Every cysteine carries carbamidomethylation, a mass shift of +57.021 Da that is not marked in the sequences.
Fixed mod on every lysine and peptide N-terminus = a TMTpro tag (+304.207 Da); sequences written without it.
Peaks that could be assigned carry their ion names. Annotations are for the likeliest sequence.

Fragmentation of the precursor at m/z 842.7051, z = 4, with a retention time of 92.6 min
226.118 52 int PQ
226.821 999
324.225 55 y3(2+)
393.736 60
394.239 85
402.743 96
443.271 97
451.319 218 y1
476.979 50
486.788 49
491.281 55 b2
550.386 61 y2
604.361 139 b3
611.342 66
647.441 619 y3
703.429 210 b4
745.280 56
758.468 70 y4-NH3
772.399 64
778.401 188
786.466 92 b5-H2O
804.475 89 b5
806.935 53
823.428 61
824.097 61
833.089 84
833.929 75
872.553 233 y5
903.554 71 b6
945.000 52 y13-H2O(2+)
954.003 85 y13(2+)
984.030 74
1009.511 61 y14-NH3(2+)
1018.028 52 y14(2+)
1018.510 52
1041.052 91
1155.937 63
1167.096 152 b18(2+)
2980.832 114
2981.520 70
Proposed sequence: GELVTVSETLQQILENHDYPQPVK with a sodium ion in place of a proton (+21.982 Da); the site is not settled (probable, 90%)
Precursor neutral mass: 3366.791 Da

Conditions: The proteins were cleaved with trypsin. The data come from Orbitrap Fusion Lumos.